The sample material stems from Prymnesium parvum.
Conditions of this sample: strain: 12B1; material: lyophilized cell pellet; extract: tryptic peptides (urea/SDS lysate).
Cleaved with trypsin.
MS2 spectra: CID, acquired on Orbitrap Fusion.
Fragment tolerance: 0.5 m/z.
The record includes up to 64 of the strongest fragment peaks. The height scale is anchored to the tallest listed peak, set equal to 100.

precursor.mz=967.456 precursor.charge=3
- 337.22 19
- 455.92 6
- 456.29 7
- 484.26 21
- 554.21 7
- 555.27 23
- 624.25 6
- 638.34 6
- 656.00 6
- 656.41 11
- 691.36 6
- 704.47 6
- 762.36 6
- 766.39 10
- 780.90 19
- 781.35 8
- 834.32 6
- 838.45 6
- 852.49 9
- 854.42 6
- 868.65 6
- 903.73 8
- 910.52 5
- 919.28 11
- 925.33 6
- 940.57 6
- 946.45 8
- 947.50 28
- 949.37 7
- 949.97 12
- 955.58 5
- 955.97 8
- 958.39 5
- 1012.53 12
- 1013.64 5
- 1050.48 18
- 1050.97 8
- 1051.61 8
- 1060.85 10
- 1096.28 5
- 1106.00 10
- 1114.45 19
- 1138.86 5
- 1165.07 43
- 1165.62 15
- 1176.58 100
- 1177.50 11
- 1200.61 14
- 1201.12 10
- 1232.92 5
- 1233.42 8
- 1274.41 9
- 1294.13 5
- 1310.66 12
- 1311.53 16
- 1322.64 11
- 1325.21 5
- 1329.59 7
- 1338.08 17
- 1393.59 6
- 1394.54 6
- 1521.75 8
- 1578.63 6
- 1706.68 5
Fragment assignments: 691.36 y7 | 762.36 y8 +A | 1176.58 y12 | 780.90 y16^2 | 838.45 y17^2 +D | 940.57 y19^2 +GF | 1114.45 y22^2 +QYG | 1165.07 y23^2 +T | 1200.61 y24^2 +A | 1274.41 y25^2 +F | 1338.08 y26^2 +Q | 1012.53 b19^2 | 484.26 b4-NH3 | 554.21 b5-H2O | 555.27 b5-NH3 | 656.41 b6-NH3 | 946.45 b8-H2O | 947.50 b8-NH3 | 1322.64 b12-H2O | 1393.59 b13-H2O | 1394.54 b13-NH3 | 1521.75 b14-H2O | 1578.63 b15-H2O | 1325.21 b26-H2O^2 | 337.22 b3-NH3 or b6^2 | 1050.48 y21^2 or a10 | 1233.42 b24-H2O^2 or b24-NH3^2
ID: QPQFATQYGGFDAQGKPTTDASGEALSK, 0.99
Theoretical neutral mass: 2899.3624 Da; Matched intensity: 61%; Protein: cysteine--tRNA ligase (AB1Y20_019491, A0AB34JUA8); Measured neutral mass: 2899.346 Da